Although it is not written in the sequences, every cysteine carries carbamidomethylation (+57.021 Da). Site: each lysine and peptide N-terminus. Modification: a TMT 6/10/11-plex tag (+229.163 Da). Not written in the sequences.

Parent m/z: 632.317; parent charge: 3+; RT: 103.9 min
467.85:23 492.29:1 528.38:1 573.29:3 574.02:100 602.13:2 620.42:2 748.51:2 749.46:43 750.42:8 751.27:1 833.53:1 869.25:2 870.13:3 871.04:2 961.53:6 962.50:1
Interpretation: no confident match

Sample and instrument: Sample organism: Homo sapiens. Digestion enzyme: trypsin. Fragment spectra were generated by CID and measured on Orbitrap Fusion Lumos. Fragment tolerance: 0.5 m/z.